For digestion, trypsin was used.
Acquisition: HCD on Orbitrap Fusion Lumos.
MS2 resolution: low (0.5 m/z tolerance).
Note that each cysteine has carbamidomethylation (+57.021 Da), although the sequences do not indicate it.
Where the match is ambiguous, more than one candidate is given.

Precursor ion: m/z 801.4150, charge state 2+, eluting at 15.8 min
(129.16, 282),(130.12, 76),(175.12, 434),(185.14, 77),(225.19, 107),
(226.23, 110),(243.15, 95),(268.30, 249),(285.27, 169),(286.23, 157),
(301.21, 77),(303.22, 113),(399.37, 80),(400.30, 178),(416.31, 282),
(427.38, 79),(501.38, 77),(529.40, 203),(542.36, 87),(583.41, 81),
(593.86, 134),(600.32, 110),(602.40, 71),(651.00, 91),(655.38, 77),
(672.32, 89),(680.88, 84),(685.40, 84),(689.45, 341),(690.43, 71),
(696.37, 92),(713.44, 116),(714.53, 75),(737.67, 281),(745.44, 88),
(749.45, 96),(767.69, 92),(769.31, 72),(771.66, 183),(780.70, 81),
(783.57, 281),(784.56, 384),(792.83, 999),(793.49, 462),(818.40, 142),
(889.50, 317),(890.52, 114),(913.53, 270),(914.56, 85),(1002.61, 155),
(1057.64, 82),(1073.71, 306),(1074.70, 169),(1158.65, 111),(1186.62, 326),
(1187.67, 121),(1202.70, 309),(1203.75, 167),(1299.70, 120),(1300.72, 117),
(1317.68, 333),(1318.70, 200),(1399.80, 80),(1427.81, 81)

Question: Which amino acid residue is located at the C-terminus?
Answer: Arginine, i.e. R.

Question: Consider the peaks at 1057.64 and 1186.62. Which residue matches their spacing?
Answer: The residue mass of glutamate (E) is 129.04, which matches the gap of 128.98.

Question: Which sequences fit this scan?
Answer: KRDEALAESGELQR
ID confidence: very strong

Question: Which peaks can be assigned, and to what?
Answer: 175.12: y1, 268.30: b2-NH3, 285.27: b2, 303.22: y2, 399.37: y3-NH3, 400.30: b3, 416.31: y3, 501.38: a4, 529.40: b4, 583.41: b5-NH3, 593.86: b11²⁺, 600.32: b5, 602.40: y5, 672.32: y6-NH3, 685.40: a6, 689.45: y6, 690.43: y6 13C, 696.37: b6-NH3, 713.44: b6, 737.67: y13²⁺, 784.56: b7, 792.83: parent-H2O²⁺, 818.40: y7, 889.50: y8, 890.52: y8 13C, 913.53: b8, 914.56: b8 13C, 1002.61: y9, 1057.64: b10, 1073.71: y10, 1074.70: y10 13C, 1158.65: a11, 1186.62: b11, 1187.67: b11 13C, 1202.70: y11, 1203.75: y11 13C, 1299.70: b12, 1300.72: b12 13C, 1317.68: y12, 1318.70: y12 13C, 1399.80: a13, 1427.81: b13

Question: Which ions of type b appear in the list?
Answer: b2, b3, b4, b5, b6, b7, b8, b10, b11, b12 and b13.

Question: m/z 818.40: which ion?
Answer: The peak at m/z 818.40 belongs to y7, i.e. the last 7 residues (ESGELQR), charge 1+.

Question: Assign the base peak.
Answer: That's parent-H2O²⁺ at m/z 792.83, in other words the whole peptide after loss of water.

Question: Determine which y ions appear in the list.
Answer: y1, y2, y3, y5, y6, y7, y8, y9, y10, y11, y12 and y13.